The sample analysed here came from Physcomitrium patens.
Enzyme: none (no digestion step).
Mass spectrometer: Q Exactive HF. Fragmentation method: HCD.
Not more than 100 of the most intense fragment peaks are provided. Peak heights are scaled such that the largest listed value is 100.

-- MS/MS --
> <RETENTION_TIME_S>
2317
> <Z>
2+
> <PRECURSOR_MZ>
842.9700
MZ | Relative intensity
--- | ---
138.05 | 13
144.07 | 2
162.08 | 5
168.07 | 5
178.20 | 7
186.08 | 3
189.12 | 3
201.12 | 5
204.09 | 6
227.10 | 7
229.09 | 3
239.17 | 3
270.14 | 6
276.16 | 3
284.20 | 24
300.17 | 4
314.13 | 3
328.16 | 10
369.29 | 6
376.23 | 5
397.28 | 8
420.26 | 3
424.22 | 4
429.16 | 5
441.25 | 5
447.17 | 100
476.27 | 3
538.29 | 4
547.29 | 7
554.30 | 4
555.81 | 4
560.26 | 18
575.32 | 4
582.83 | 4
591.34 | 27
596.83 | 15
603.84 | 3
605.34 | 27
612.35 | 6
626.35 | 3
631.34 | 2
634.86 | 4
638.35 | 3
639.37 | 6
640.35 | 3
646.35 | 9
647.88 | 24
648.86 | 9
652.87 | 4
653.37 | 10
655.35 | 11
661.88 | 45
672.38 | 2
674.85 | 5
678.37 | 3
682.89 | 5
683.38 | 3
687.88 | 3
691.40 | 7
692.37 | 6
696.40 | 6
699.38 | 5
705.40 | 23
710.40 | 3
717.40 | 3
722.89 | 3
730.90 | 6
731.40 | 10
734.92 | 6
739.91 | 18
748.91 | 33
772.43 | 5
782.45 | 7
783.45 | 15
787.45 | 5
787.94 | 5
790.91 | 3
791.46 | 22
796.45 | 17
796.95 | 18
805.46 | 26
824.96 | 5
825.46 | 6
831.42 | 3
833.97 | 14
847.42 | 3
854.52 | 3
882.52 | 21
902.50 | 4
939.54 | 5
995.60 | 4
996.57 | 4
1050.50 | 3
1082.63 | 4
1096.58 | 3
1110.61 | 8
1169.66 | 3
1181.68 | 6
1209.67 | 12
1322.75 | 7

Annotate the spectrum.
189.12 is y2, 276.16 is y3, 476.27 is y5, 902.50 is y10, 554.30 is b6, 655.35 is b7, 783.45 is b8, 882.52 is b9, 939.54 is b10, 1110.61 is b12, 555.81 is b12(2+), 1209.67 is b13, 605.34 is b13(2+), 1322.75 is b14, 661.88 is b14(2+), 705.40 is b15(2+), 748.91 is b16(2+), 805.46 is b17(2+), 547.29 is b12-NH3(2+), 596.83 is b13-NH3(2+), 652.87 is b14-H2O(2+), 653.37 is b14-NH3(2+), 696.40 is b15-H2O(2+), 739.91 is b16-H2O(2+), 796.45 is b17-H2O(2+), 796.95 is b17-NH3(2+), 854.52 is a9, 1181.68 is a13, 833.97 is prec-H2O(2+), 201.12 is internal-VT, 229.09 is internal-GGN, 328.16 is internal-VGGN

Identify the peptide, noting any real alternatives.
- GSGPRVTKVGGNVISSLG (99%)

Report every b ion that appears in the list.
b6, b7, b8, b9, b10, b12, b13, b14, b15, b16 and b17.

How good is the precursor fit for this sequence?
From the calculated m/z, 842.9707, an error of -0.8 ppm follows.

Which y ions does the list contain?
y2, y3, y5 and y10.

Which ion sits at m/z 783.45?
That peak, m/z 783.45, is b8: the first 8 residues (GSGPRVTK), charge 1+.